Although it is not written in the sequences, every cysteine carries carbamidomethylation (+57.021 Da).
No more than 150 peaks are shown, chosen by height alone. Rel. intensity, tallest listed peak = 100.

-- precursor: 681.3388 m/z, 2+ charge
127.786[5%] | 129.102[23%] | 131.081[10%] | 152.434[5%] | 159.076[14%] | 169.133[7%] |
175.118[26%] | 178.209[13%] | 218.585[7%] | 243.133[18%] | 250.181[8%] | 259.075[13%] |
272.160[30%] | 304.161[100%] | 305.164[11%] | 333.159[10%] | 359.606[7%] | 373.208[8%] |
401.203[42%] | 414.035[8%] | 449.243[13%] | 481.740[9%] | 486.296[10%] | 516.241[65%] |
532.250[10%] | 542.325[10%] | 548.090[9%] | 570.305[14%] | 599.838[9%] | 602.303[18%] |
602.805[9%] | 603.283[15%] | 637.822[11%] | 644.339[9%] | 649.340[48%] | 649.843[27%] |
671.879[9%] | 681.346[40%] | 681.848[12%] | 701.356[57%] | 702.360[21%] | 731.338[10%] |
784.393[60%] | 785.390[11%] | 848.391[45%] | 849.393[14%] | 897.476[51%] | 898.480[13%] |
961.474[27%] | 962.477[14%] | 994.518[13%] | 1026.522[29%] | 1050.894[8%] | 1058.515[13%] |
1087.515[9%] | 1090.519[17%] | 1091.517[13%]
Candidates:
* SALEIM(+15.99)GKPDER - 99%
Modifications: oxidation on M6
Molecular formula: C56H96N16O21S
Monoisotopic mass: 1360.6657 Da
Precursor mass error: -1.9 ppm
Intensity explained: 76%
Bond coverage: 10 of 11
From protein: DUF1810 domain-containing protein (Fjoh_3565, A5FDY2)
Residues: 86-97
Organism: Flavobacterium johnsoniae
Order not shown by the fragments: P9-D10
Peak labels:
175.118	y1
304.161	y2
516.241	y4
644.339	y5
701.356	y6
848.391	y7
961.474	y8
1090.519	y9
602.303	y10^2+
637.822	y11^2+
159.076	b2
272.160	b3
401.203	b4
1058.515	b10
784.393	y7-CH4SO
897.476	y8-CH4SO
1026.522	y9-CH4SO
570.305	y10-CH4SO^2+
994.518	b10-CH4SO
131.081	a2
373.208	a4
649.340	precursor-CH4SO^2+
243.133	int(LE)
333.159	int(M(+15.99)GK)
305.164	y2 iso1
602.805	y10^2+ iso1
649.843	precursor-CH4SO^2+ iso1
702.360	y6 iso1
785.390	y7-CH4SO iso1
849.393	y7 iso1
898.480	y8-CH4SO iso1
962.477	y8 iso1
1091.517	y9 iso1
Probable second peptide in the scan: EM(+15.99)ENLQADNQR (2+), giving y4 532.250, y5 603.283, y6 731.338, y9 1087.515

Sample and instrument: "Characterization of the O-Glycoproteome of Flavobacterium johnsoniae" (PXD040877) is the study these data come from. Organism of origin: Flavobacterium johnsoniae UW101. Sample details: strain: UW101; extract: SDS-PAGE gel bands, trypsin digest. The protease used was trypsin. Run on Orbitrap Fusion Lumos.